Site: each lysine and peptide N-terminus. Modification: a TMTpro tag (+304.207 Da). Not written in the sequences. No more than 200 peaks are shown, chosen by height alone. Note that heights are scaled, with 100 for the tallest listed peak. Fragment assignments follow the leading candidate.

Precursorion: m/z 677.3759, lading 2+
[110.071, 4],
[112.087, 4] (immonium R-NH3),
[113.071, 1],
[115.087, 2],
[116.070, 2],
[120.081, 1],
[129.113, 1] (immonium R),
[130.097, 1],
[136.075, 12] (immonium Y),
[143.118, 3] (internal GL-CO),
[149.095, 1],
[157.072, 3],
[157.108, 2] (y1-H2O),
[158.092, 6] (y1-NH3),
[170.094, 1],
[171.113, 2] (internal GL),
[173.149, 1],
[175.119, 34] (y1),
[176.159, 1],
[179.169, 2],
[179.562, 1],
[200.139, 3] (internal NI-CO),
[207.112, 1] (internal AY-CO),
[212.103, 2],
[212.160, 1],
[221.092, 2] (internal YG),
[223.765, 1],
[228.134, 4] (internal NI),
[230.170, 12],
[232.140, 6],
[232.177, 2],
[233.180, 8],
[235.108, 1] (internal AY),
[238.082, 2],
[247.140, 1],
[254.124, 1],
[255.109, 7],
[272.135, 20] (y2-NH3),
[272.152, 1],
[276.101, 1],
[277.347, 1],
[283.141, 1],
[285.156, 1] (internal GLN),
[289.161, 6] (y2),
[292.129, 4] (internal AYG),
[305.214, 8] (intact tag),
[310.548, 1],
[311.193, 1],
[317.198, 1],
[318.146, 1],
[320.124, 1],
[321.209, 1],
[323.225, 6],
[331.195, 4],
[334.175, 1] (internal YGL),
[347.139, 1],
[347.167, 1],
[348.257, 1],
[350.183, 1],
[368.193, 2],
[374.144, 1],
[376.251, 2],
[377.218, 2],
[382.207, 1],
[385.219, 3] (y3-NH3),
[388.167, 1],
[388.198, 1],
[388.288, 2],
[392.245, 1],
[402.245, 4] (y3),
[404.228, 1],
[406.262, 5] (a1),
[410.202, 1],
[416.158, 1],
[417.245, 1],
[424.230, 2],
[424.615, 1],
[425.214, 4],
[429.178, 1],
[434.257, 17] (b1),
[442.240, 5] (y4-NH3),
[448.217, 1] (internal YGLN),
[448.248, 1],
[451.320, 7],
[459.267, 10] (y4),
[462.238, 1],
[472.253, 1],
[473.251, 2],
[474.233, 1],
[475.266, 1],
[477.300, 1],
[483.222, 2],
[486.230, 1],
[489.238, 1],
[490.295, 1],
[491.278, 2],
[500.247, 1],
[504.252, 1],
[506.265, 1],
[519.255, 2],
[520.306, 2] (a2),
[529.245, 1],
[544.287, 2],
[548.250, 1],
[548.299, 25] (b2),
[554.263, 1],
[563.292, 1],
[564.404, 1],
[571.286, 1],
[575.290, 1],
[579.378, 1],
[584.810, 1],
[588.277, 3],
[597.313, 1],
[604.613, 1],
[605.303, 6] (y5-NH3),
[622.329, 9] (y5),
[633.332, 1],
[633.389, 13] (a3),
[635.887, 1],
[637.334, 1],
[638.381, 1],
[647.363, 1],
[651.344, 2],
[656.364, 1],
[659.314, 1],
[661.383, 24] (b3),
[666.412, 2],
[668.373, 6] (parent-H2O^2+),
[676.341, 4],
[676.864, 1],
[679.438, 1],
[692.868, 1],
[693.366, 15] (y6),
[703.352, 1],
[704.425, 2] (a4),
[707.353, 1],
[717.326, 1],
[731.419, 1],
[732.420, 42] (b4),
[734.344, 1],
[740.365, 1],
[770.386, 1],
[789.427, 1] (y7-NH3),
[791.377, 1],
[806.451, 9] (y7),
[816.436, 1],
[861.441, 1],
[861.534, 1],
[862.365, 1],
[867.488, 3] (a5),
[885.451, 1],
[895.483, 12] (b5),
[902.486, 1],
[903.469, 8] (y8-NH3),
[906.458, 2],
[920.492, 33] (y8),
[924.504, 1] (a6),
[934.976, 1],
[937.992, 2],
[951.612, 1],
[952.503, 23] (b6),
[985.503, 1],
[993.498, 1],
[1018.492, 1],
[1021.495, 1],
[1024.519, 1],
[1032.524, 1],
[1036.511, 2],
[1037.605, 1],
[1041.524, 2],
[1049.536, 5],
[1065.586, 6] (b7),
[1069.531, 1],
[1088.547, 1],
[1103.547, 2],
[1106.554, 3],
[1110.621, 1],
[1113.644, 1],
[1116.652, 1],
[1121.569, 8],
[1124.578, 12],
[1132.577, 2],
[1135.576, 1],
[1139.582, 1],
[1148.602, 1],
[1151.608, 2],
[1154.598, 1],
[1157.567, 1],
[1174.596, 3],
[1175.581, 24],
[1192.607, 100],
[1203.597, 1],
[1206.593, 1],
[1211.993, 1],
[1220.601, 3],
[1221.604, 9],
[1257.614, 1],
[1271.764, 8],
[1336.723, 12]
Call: ENIAYGLNR
Chance of being right: 99%
PTMs: only the fixed ones
Elemental formula: C53[13C]7H97N15[15N]2O18
Matched intensity: 50%
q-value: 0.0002
From protein: Antigen peptide transporter 1 (Tap1, P21958)
Protein positions: 573-581
Organism: Mus musculus
Measured neutral mass: 1352.737 Da
Residues whose order the peaks leave open: none

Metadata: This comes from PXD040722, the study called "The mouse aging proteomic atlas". The sample was prepared from Mus musculus. The sample: strain: C57BL/6J; genotype: wild type; mixed in run: ages 6, 15, 24 and 30 months. Protease for the digest: trypsin. Acquired on Orbitrap Fusion Lumos.